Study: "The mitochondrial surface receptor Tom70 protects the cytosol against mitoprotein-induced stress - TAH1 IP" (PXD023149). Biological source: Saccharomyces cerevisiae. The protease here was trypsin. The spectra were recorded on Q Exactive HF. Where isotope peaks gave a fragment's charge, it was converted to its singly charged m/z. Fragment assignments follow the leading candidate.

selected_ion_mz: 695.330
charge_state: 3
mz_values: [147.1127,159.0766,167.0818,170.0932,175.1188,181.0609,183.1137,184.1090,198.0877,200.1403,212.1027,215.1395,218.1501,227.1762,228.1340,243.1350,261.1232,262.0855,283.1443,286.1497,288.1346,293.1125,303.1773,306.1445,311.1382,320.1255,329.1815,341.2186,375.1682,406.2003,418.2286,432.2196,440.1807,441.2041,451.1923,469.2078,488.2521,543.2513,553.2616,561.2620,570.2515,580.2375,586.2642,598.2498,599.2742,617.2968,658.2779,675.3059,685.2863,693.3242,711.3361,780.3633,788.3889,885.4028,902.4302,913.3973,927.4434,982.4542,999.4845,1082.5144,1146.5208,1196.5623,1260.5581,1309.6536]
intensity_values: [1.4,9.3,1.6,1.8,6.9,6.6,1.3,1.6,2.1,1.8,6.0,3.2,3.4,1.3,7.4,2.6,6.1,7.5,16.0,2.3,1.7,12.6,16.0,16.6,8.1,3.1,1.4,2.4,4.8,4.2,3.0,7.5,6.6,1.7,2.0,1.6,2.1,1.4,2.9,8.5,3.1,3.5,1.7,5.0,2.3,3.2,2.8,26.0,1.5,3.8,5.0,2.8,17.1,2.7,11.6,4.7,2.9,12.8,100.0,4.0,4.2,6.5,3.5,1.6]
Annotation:
175.1188	y1 +R
303.1773	y2 +Q
432.2196	y3 +E
561.2620	y4 +E
675.3059	y5 +N
788.3889	y6 +L
902.4302	y7 +N
999.4845	y8 +P
1146.5208	y9 +M(ox)
1260.5581	y10 +N
159.0766	b2 +SA
306.1445	b3 +F
469.2078	b4 +Y
598.2498	b5 +E
711.3361	b6 +I
286.1497	y2-NH3
543.2513	y4-H2O
658.2779	y5-NH3
885.4028	y7-NH3
982.4542	y8-NH3
1082.5144	y9-CH4SO
1196.5623	y10-CH4SO
1309.6536	y11-CH4SO
288.1346	b3-H2O
451.1923	b4-H2O
580.2375	b5-H2O
693.3242	b6-H2O
570.2515	a5
184.1090	internal PN-CO
200.1403	internal LN-CO
212.1027	internal PN
215.1395	internal EI-CO
227.1762	internal IL
228.1340	internal LN
243.1350	internal EI
262.0855	internal NM(ox)
283.1443	internal FY-CO
293.1125	internal YE
311.1382	internal FY
341.2186	internal ILN
375.1682	internal LNM(ox)
440.1807	internal FYE
488.2521	internal ILNM(ox)
553.2616	internal FYEI
Possible sequences: {"SAFYEILNM(ox)PNLNEEQR": "secure"}
Mods: oxidation on M9; Monoisotopic mass: 2082.9681 Da; Explained intensity: 87%; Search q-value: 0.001; Source protein: Immunoglobulin G-binding protein A (spa, P38507); Species: Staphylococcus aureus